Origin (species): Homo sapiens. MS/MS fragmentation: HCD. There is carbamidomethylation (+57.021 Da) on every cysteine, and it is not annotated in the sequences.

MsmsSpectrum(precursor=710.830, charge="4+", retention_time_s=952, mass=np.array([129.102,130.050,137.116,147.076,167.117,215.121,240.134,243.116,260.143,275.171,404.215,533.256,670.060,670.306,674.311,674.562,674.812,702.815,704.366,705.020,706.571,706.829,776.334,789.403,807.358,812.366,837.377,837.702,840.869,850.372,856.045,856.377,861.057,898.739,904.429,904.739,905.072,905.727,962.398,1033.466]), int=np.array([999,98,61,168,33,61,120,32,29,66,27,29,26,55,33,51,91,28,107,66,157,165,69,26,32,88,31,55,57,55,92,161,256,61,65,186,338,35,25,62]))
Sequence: KMASEREGSGSSGTGEQKEDQKEEKQ, probability 90%
Mods: none
Theoretical neutral mass: 2839.2890 Da
Bond coverage: 12 of 25
From protein: Stress-70 protein, mitochondrial (HSPA9, P38646)
Protein positions: 654-679
Organism: Homo sapiens
Neutral mass: 2839.291 Da
Stretches of unproven order: S4-E7, G8-G10, S11-E16, Q17-E19, Q21-K22
Annotated peaks: y1-NH3 130.050; y1 147.076; b2-NH3 243.116; b2 260.143; y2 275.171; y3 404.215; y4 533.256; y19 3+ 670.306; b14-H2O 2+ 674.311; b15-H2O 2+ 702.815; precursor-NH3 4+ 706.571; b16 2+ 776.334; y6 789.403; y23 3+ 837.377; b24 3+ 856.045; b24 3+ M+1 856.377; y24 3+ 861.057; b25 3+ 898.739; y7 904.429; y25 3+ 904.739; y25 3+ M+1 905.072; b10 1033.466